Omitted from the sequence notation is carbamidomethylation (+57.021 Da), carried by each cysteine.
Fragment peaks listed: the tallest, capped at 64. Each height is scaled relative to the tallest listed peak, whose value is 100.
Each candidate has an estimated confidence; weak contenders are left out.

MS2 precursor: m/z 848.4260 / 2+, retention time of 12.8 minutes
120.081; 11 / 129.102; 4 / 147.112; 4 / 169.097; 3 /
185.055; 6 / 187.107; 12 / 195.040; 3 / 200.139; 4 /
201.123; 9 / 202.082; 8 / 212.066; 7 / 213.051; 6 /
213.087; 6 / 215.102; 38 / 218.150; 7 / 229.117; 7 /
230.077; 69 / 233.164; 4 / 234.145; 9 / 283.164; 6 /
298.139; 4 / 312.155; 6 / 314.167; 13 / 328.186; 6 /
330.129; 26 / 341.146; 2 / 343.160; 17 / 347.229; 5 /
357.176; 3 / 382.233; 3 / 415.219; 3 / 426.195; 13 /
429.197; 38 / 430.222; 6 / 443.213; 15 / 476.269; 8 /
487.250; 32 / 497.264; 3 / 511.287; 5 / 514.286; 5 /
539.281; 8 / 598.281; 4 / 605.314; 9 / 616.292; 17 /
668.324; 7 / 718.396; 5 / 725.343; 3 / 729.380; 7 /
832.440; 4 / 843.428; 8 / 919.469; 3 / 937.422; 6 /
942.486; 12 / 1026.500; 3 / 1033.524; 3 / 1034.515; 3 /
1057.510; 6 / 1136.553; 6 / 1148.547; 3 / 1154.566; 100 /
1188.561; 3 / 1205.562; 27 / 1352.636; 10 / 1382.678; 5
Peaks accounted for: 1154.566 = y11+, 429.197 = b4+, 215.102 = b2+, 487.250 = y5+, 330.129 = DVD internal, 616.292 = y6+, 443.213 = DVDI internal, 314.167 = b3+, 426.195 = PDVN internal, 942.486 = y9+, 187.107 = a2+, 201.123 = y2-NH3+, 539.281 = PDVNI internal, 668.324 = PDVNIE internal, 729.380 = y7+, 218.150 = y2+, 229.117 = DI internal, 312.155 = PDV internal, 328.186 = VDI internal, 1136.553 = y11-H2O+, 213.087 = PD internal, 1057.510 = y10+, 1382.678 = y13+, 598.281 = y6-H2O+, 147.112 = y1+, 129.102 = y1-H2O+, 200.139 = y2-H2O+, 357.176 = NIE internal, 341.146 = GPDA internal
Candidates, best first:
1. VDVDIPDVNIEGPDAK (0.75)
2. VDVEVPDVNIEGPDAK (0.20)
Measured neutral mass: 1694.837 Da

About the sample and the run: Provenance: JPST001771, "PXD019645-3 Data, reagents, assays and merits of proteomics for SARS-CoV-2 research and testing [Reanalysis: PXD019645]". The sample: material: cells. Peptides were generated by digestion with trypsin. Spectrometer: Orbitrap Fusion Lumos.